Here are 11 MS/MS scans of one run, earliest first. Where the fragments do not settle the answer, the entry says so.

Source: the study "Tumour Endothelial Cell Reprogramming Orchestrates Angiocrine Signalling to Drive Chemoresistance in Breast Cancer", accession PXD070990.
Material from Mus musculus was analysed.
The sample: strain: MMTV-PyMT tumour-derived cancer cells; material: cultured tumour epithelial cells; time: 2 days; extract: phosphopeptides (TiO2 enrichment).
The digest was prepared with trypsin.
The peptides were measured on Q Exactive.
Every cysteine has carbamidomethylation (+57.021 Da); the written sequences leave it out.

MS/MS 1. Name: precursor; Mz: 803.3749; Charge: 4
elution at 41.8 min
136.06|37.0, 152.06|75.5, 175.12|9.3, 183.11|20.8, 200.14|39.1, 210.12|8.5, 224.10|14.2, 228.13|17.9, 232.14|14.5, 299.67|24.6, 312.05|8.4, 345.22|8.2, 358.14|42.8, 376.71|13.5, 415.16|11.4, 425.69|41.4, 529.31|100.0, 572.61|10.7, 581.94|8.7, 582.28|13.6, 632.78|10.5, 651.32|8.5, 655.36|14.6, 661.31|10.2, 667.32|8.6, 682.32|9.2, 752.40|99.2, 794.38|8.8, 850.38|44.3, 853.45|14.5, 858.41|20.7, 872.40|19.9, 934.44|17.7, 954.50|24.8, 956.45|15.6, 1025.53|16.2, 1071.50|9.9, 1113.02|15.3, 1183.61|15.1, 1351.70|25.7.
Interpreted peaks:
- 175.12: y1
- 200.14: a2
- 210.12: b2-H2O
- 228.13: b2
- 232.14: y2
- 299.67: y6-H3PO4²⁺
- 345.22: y3
- 358.14: b3-NH3
- 376.71: y8-H3PO4²⁺
- 415.16: b4-NH3
- 425.69: y8²⁺
- 529.31: y5
- 632.78: b13-H2O²⁺
- 655.36: y7-H3PO4
- 682.32: b14-H2O²⁺
- 752.40: y8-H3PO4
- 850.38: y8
- 853.45: y9-H3PO4
- 872.40: b18-H2O²⁺
- 954.50: y10-H3PO4
- 1025.53: y11-H3PO4
- 1071.50: b23-NH3²⁺
- 1183.61: y13-H3PO4
- 1351.70: y15-H3PO4
Peptide: QVM[+15.9949]GPSGPGFHGNVVSGHPASAATTPGS[+79.9663]PSLGR, very likely

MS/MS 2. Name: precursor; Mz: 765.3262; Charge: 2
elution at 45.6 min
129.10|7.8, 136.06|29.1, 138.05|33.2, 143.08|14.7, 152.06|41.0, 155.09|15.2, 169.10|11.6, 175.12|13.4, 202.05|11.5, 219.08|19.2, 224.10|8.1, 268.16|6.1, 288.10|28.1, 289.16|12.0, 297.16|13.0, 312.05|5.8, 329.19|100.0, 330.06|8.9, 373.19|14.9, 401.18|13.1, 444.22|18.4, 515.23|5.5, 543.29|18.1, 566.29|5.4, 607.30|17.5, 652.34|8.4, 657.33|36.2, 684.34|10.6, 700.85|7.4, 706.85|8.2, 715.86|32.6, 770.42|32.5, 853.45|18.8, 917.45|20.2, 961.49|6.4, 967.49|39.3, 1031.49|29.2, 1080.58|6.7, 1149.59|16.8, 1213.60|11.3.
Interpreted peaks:
- 175.12: y1
- 219.08: b2
- 288.10: b3-H3PO4
- 329.19: y3
- 401.18: b4-H3PO4
- 515.23: b5-H3PO4
- 543.29: y5
- 607.30: y11-H3PO4²⁺
- 657.33: y6
- 770.42: y7
- 853.45: y8-CH4SO
- 917.45: y8
- 967.49: y9-CH4SO
- 1031.49: y9
- 1080.58: y10-CH4SO
- 1213.60: y11-H3PO4
Peptide: AM[+15.9949]S[+79.9663]LNM[+15.9949]LNVDGPR, near certain

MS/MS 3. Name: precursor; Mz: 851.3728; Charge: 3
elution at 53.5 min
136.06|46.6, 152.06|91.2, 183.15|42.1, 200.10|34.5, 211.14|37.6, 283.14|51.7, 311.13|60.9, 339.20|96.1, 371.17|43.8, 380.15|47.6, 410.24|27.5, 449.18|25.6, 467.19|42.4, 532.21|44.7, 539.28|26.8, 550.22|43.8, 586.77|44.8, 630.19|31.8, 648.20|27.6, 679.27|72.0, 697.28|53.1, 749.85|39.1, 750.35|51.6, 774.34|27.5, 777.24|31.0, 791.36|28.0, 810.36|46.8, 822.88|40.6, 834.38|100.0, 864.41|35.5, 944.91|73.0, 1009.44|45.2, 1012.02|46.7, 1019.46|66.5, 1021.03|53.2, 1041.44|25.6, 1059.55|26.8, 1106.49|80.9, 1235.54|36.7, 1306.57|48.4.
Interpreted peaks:
- 283.14: a3
- 311.13: b3
- 339.20: internal-PLQ
- 380.15: b4-H3PO4
- 410.24: internal-PLQA
- 467.19: b5-H3PO4
- 539.28: internal-PLQAE
- 648.20: b6-H2O
- 697.28: b7-H3PO4
- 777.24: b7-H2O
- 810.36: b8-H3PO4
- 834.38: y8
- 1019.46: y10
- 1106.49: y11
- 1235.54: y12
- 1306.57: y13
Peptide: [-17.0265]-QAQS[+79.9663]STEIPLQAESGQGTEEEAAK, likely; alternatively [-17.0265]-QAQSS[+79.9663]TEIPLQAESGQGTEEEAAK, long shot

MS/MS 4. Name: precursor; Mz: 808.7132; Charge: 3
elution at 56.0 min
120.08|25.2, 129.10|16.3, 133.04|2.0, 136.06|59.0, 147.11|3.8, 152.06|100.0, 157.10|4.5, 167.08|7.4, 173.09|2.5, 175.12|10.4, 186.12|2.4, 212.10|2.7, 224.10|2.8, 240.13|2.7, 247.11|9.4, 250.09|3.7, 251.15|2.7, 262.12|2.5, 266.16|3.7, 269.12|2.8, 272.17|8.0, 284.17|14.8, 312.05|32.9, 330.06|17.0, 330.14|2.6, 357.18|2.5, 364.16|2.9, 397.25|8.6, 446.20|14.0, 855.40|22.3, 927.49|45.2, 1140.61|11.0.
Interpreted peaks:
- 120.08: imm F
- 129.10: y1-H2O
- 147.11: y1
- 212.10: b3
- 266.16: y2-H2O
- 269.12: b4
- 284.17: y2
- 357.18: internal-DVAA
- 397.25: y3
- 446.20: internal-PSFN
- 855.40: b10-H3PO4
- 927.49: y9
- 1140.61: y11
Peptide: GGPGSAVS[+79.9663]PYPSFNVSSDVAALHK, likely; alternatively GGPGS[+79.9663]AVSPYPSFNVSSDVAALHK, long shot; alternatively GGPGSAVSPYPS[+79.9663]FNVSSDVAALHK, long shot

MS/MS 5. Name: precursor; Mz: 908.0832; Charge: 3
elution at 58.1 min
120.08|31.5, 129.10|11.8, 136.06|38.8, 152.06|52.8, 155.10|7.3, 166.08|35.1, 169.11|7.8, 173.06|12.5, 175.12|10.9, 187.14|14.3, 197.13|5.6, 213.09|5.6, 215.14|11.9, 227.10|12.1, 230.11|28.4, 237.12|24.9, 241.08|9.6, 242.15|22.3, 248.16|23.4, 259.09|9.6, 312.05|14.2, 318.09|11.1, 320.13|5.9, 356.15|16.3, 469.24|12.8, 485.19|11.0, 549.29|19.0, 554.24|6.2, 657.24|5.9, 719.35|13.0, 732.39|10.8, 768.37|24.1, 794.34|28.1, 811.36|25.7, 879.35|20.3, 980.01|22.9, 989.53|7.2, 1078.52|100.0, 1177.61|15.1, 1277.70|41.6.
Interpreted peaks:
- 242.15: b2
- 248.16: y2
- 469.24: b5-H3PO4
- 549.29: y5
- 1078.52: y18²⁺
- 1277.70: y11
Peptide: IQS[+79.9663]SAPQEEEEHPYELLLTAETK, long shot; alternatively IQSS[+79.9663]APQEEEEHPYELLLTAETK, long shot

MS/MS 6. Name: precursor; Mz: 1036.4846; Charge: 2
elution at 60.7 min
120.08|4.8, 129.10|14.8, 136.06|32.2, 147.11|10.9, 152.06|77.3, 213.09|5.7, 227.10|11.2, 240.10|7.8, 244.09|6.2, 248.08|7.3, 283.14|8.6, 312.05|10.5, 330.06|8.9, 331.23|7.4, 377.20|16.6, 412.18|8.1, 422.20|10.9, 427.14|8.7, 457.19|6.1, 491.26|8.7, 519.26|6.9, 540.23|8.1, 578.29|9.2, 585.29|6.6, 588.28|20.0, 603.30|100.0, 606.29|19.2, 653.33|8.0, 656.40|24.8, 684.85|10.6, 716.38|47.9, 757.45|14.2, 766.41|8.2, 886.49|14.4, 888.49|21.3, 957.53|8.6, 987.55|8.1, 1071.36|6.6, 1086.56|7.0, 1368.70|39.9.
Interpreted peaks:
- 129.10: y1-H2O
- 147.11: y1
- 227.10: internal-PE
- 240.10: b2
- 283.14: internal-PGQ
- 377.20: y3
- 412.18: internal-PGQE
- 422.20: b4-H3PO4
- 457.19: internal-PETE
- 519.26: b5-H3PO4
- 585.29: y5-H2O
- 603.30: y5
- 606.29: b6-H3PO4
- 684.85: y13²⁺
- 716.38: y6
- 886.49: y8
- 957.53: y9
- 1086.56: y10
- 1368.70: y13
Peptide: [-17.0265]-QQLS[+79.9663]PSPGQEAGILPETEK, very likely; alternatively [-17.0265]-QQLSPS[+79.9663]PGQEAGILPETEK, long shot

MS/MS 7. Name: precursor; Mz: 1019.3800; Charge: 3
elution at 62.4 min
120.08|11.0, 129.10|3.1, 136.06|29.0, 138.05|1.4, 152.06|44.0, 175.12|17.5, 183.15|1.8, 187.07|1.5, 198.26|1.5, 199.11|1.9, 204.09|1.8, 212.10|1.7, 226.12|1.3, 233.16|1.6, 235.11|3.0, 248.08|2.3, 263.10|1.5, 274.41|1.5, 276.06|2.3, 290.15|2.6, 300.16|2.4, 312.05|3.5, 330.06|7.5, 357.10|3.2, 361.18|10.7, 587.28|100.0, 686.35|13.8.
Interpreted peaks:
- 120.08: imm F
- 175.12: y1
- 187.07: internal-EG
- 235.11: internal-FD-CO
- 263.10: internal-FD
- 276.06: b2
- 290.15: y2
- 300.16: internal-GEL
- 361.18: y3
- 587.28: y5
- 686.35: y6
Peptide: CDTSNNEEEGELFDFDS[+79.9663]GDEVPEADR, toss-up; alternatively CDTS[+79.9663]NNEEEGELFDFDSGDEVPEADR, long shot; alternatively CDT[+79.9663]SNNEEEGELFDFDSGDEVPEADR, long shot

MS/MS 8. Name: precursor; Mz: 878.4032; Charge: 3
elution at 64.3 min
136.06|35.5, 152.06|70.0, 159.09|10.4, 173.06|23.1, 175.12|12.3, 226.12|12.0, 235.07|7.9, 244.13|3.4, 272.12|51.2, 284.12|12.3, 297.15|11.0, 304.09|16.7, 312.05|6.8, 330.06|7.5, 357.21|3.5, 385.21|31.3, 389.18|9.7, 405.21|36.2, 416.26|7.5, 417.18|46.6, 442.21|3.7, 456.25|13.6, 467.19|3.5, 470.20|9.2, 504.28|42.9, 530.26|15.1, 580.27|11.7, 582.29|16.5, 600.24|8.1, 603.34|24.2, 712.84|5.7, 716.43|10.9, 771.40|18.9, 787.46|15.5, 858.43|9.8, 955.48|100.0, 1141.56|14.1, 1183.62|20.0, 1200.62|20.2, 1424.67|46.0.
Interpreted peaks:
- 159.09: imm W
- 175.12: y1
- 226.12: internal-APG
- 235.07: b2
- 284.12: internal-PGE
- 297.15: internal-PQA
- 304.09: b3-H3PO4
- 416.26: y4
- 417.18: b4-H3PO4
- 470.20: internal-PGEW
- 530.26: b5-H3PO4
- 580.27: internal-PQAPGE
- 582.29: internal-PTSPQA
- 712.84: y13²⁺
- 771.40: y7
- 858.43: y8
- 955.48: y9
- 1141.56: y10
- 1424.67: y13
Peptide: SM[+15.9949]S[+79.9663]LIPTSPQAPGEWPSPEELGAR, toss-up; alternatively SM[+15.9949]SLIPTS[+79.9663]PQAPGEWPSPEELGAR, long shot; alternatively S[+79.9663]M[+15.9949]SLIPTSPQAPGEWPSPEELGAR, long shot

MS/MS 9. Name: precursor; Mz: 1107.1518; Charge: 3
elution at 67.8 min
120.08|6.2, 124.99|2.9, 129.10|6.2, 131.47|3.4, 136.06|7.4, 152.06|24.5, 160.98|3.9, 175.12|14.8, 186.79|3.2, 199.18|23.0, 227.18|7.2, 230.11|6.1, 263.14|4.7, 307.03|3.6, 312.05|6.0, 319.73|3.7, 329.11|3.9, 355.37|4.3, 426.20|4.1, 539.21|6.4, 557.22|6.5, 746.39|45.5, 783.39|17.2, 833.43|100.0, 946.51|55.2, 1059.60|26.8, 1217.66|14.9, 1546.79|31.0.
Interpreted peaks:
- 120.08: imm F
- 175.12: y1
- 199.18: a2
- 227.18: b2
- 746.39: y6
- 783.39: b8-H3PO4
- 833.43: y7
- 946.51: y8
- 1059.60: y9
- 1217.66: y11
- 1546.79: y14
Peptide: LLGS[+79.9663]SDDLSSDS[+79.9663]EGHIAEESALLSPQQAFR, long shot; alternatively LLGS[+79.9663]SDDLSS[+79.9663]DSEGHIAEESALLSPQQAFR, long shot; alternatively LLGSS[+79.9663]DDLSSDS[+79.9663]EGHIAEESALLSPQQAFR, long shot; alternatively LLGSS[+79.9663]DDLSS[+79.9663]DSEGHIAEESALLSPQQAFR, long shot

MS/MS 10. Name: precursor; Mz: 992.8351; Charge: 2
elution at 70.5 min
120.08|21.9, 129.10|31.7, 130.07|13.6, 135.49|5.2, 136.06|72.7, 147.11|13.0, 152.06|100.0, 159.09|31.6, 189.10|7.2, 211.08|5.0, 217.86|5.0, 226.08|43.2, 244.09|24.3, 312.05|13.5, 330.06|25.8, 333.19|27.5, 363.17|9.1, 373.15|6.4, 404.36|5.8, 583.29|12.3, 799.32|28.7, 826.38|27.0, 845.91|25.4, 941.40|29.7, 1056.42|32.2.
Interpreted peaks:
- 120.08: imm F
- 147.11: y1
- 159.09: imm W
- 244.09: b3-H3PO4
- 333.19: y2
- 583.29: y4
- 826.38: y7
- 941.40: y8
- 1056.42: y9
Peptide: SSS[+79.9663]FS[+79.9663]SWDDGADSYWK, long shot; alternatively SSS[+79.9663]FSS[+79.9663]WDDGADSYWK, long shot; alternatively SS[+79.9663]SFS[+79.9663]SWDDGADSYWK, long shot; alternatively SSSFS[+79.9663]S[+79.9663]WDDGADSYWK, long shot

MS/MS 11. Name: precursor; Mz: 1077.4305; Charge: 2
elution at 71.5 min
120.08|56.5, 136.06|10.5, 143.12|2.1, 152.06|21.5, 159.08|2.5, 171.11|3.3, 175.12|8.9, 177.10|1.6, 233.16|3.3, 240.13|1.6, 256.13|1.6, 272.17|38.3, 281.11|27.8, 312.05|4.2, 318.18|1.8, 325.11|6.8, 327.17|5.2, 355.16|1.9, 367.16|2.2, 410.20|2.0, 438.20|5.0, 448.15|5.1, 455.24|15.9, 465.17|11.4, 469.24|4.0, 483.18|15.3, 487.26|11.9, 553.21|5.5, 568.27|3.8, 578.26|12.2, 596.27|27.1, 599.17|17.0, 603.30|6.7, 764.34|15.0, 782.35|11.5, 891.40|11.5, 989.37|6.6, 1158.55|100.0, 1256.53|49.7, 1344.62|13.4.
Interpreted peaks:
- 143.12: internal-GL-CO
- 171.11: internal-GL
- 175.12: y1
- 272.17: y2
- 455.24: y4-H3PO4
- 553.21: y4
- 599.17: b6
- 891.40: y8-H3PO4
- 989.37: y8
- 1158.55: y11-H3PO4
- 1256.53: y11
- 1344.62: y12-H3PO4
Peptide: S[+79.9663]ATSGDIWPGLSAYDNS[+79.9663]PR, toss-up; alternatively SATS[+79.9663]GDIWPGLSAYDNS[+79.9663]PR, long shot; alternatively SAT[+79.9663]SGDIWPGLSAYDNS[+79.9663]PR, long shot